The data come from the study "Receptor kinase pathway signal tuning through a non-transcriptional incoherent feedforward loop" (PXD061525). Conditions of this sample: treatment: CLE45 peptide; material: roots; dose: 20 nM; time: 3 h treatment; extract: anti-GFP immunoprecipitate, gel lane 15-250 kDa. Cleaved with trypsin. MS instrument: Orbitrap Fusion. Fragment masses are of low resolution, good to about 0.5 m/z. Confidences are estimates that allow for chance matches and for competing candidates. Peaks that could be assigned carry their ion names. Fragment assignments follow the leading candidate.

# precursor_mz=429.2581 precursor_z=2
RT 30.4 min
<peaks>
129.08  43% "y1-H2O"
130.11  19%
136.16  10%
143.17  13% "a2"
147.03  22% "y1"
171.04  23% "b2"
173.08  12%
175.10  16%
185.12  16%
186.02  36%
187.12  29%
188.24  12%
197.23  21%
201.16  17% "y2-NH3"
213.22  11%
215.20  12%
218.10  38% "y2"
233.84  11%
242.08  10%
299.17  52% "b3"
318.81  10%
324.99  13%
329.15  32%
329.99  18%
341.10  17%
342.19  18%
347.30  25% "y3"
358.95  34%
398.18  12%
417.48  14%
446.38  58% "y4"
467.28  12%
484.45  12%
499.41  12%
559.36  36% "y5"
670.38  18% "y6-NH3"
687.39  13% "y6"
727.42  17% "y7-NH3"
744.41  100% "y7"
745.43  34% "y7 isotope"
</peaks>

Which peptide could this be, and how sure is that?
IGQIVEAK
Assignment confidence: very high

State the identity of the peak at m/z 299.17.
The signal at m/z 299.17 is annotated b3: the first 3 residues (IGQ), charge 1+.

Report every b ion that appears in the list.
b2 and b3.